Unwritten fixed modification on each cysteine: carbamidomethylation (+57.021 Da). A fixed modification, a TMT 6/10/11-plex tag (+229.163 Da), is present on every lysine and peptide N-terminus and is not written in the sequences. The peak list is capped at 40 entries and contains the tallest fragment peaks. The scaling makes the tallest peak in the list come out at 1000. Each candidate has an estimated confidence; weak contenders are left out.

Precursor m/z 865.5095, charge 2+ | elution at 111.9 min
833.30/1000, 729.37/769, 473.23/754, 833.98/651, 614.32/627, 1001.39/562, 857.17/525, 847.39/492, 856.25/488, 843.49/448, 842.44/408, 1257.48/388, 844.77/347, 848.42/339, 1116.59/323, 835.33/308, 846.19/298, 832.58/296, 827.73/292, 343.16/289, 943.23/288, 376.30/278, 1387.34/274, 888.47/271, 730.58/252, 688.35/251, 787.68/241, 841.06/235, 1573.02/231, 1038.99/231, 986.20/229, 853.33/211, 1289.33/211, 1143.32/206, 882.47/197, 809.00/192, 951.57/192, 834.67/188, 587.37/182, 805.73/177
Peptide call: IVGDDLTVTNPK
Match confidence: high, 99%
Molecular formula: C71[13C]8H134N16[15N]2O24; Error: +1.0 ppm; Precursor neutral mass: 1729.004 Da
Annotation: y_1 at 376.30, y_2 at 473.23, y_3 at 587.37, y_4 at 688.35, y_6 at 888.47, y_7 at 1001.39, y_8 at 1116.59, b_1 at 343.16, b_4 at 614.32, b_5 at 729.37, b_6 at 842.44, b_10 at 1257.48, p-H2O 2+ at 856.25

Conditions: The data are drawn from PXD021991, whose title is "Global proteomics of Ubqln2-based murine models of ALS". Organisms in this study: Homo sapiens and Mus musculus. Experimental condition: material: hippocampus; tmt channels: Ubqln2 knockout and wild type littermates mixed; method: TMT10-plex SPS-MS3, Orbitrap Fusion; fraction: 6. The proteins underwent trypsin digestion. These are CID spectra. Expect fragment mass errors of up to 0.5 m/z.